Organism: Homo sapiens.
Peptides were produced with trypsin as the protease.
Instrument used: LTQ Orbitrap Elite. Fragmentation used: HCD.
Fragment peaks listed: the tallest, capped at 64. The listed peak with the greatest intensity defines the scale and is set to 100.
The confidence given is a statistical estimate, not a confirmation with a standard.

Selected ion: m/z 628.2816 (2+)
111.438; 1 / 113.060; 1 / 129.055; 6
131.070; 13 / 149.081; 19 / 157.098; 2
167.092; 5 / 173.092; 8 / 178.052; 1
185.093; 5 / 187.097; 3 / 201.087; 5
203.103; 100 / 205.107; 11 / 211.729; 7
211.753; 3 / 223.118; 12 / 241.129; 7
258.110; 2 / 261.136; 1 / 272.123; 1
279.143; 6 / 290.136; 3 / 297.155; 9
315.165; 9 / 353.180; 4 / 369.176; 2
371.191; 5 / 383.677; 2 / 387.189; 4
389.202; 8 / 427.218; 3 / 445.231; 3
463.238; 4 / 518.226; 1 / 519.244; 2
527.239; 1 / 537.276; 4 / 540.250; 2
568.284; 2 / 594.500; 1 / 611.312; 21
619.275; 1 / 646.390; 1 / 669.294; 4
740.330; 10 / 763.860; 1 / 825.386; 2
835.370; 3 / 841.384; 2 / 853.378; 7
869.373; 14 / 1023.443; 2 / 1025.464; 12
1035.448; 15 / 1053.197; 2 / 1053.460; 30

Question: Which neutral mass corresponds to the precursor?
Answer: Mass (neutral) 1254.549 Da, computed as (m/z − 1.00728) × 2.

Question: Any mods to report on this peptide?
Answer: No.

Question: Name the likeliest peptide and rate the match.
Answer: AEGPGRGDEPSPS - firm

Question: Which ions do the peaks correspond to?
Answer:
| m/z | ion |
|---|---|
| 173.092 | a2 |
| 185.093 | y2-H2O |
| 201.087 | b2 |
| 203.103 | y2 |
| 258.110 | b3 |
| 272.123 | y3-H2O |
| 290.136 | y3 |
| 369.176 | y4-H2O |
| 387.189 | y4 |
| 518.226 | b11-H2O++ |
| 519.244 | y11-H2O++ |
| 527.239 | b11++ |
| 568.284 | b6 |
| 619.275 | parent-H2O++ |
| 740.330 | b8 |
| 841.384 | a9 |
| 869.373 | b9 |
| 1025.464 | a11 |
| 1035.448 | b11-H2O |
| 1053.460 | b11 |